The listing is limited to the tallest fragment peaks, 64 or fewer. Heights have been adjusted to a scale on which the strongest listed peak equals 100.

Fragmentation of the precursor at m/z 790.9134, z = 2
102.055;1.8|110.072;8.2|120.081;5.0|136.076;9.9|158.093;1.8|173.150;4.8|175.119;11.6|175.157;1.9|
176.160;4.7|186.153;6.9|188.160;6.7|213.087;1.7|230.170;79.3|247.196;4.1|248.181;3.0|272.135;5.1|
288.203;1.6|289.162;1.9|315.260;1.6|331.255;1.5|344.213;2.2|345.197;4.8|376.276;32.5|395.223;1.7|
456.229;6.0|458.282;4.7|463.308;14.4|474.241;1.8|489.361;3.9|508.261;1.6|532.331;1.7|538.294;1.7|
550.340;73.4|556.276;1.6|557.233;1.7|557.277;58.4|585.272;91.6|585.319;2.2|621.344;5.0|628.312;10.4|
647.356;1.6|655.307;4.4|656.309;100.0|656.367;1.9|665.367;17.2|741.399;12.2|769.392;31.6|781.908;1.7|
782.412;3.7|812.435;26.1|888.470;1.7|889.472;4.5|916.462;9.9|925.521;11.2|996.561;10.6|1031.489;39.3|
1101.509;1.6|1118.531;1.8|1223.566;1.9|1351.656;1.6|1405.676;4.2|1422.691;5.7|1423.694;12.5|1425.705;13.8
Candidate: (tmt)-N(-nh3)EEAIFDSSK(tmt)
Reliability: uncertain, 50%
Observed mass: 1579.812 Da
Peak labels: 102.055 is Imm-E; 120.081 is Imm-F; 230.170 is intact tag; 376.276 is y1; 456.229 is b2; 463.308 is y2; 532.331 is y3-H2O; 550.340 is y3; 557.277 is a3; 585.272 is b3; 628.312 is a4; 647.356 is y4-H2O; 656.309 is b4; 665.367 is y4; 741.399 is a5; 769.392 is b5; 781.908 is prec-H2O²⁺; 812.435 is y5; 888.470 is a6; 916.462 is b6; 925.521 is y6; 996.561 is y7; 1031.489 is b7; 1118.531 is b8

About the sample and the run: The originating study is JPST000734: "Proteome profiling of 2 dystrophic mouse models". Source species: Mus musculus. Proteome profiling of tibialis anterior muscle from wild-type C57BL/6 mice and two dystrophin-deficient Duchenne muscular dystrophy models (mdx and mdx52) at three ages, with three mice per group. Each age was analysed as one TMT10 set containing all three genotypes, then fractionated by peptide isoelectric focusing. Recorded for this sample: strain: C57BL/6 background; material: tibialis anterior muscle; health: mixed: healthy and Duchenne muscular dystrophy models; time: 80 weeks of age; multiplexed genotypes: wild type, mdx, mdx52 (3 mice each); fraction: IEF fraction 21. The proteins underwent trypsin digestion. The instrument was Q Exactive, and the fragmentation method was HCD.